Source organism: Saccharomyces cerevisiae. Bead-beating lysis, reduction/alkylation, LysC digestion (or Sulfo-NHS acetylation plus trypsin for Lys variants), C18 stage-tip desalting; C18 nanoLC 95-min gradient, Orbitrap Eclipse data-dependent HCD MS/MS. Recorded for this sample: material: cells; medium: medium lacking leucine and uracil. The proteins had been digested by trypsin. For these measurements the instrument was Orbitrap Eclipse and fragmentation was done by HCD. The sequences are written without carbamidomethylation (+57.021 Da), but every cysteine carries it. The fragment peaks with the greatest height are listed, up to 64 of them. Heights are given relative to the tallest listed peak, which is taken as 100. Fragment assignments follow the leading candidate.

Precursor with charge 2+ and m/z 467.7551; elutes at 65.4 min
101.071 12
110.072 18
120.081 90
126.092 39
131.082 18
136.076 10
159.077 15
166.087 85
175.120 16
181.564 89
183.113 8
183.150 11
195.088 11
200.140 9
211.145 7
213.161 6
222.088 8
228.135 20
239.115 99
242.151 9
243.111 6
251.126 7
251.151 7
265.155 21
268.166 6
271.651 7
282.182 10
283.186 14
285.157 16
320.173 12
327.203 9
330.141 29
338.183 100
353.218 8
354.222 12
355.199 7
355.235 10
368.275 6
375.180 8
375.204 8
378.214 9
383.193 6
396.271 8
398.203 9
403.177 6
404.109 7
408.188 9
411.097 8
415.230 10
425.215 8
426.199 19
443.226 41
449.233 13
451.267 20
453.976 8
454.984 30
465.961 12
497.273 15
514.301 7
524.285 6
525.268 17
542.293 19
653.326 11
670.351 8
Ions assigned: 166.087 is y1 +F, 265.155 is y2 +V, 159.077 is b2 +SA, 330.141 is b4 +GN, 443.226 is b5 +I, 542.293 is b6 +V, 670.351 is b7 +Q, 375.204 is y3-H2O, 425.215 is b5-H2O, 426.199 is b5-NH3, 524.285 is b6-H2O, 525.268 is b6-NH3, 653.326 is b7-NH3, 131.082 is a2, 415.230 is a5, 514.301 is a6, 243.111 is internal-AGN, 285.157 is internal-GNI, 327.203 is internal-NIV, 101.071 is imm Q, 120.081 is imm F
Proposed peptides:
1. SAGNIVQVF (confident, 99%)
Molecular formula: C42H67N11O13
Share of listed intensity explained: 38%
Backbone bonds with an ion: 6 of 8
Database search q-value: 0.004
Organism: Saccharomyces cerevisiae
Peptide ends: one end was not made by the enzyme
Order taken from the database: S1-A2, G3-N4